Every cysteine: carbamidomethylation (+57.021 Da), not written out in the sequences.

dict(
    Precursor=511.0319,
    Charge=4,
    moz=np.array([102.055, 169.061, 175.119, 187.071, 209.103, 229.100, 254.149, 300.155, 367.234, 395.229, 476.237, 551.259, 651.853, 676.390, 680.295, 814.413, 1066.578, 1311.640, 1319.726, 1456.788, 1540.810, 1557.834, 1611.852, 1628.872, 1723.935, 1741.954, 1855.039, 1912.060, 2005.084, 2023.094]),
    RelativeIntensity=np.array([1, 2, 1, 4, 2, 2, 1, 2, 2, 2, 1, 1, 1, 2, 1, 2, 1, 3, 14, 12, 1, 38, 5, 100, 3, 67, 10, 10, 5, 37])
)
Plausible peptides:
* EGLLATHPRPGQERPGVAR | 99%
Error: +0.4 ppm
Matched intensity: 83%
Bonds covered: 9 of 18
Organism: Homo sapiens
Assignments:
y15: 1628.87
y16: 1741.95
y14: 1557.83
y12: 1319.73
y13: 1456.79
y18: 1912.06
y17: 1855.04
y15-NH3: 1611.85
b2: 187.07
y16-H2O: 1723.94
b4-H2O: 395.23
b3: 300.16
b2-H2O: 169.06
y10: 1066.58
int. PGV: 254.15
a1: 102.06
y12-NH3(2+): 651.85
y1: 175.12
y14-NH3: 1540.81

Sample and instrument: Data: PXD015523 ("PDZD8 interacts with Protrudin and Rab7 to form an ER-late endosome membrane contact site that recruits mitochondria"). The material is from Homo sapiens. The study identifies interaction partners of the ER protein PDZD8 and of Protrudin (ZFYVE27) to characterise an ER–late endosome membrane contact site. Endogenous proteins were immunoprecipitated from crosslinked HCT116 cells with anti-PDZD8 or anti-Protrudin antibodies, or without antibody as control, in three biological replicates each, and analysed by label-free mass spectrometry. Experimental condition: strain: HCT116; material: cells; treatment: DSP crosslinking; extract: immunoprecipitation, on-bead tryptic digest. The proteins had been digested by trypsin. The peptides were measured on Q Exactive Plus. Charge deconvolution was applied to those fragments whose charge was readable.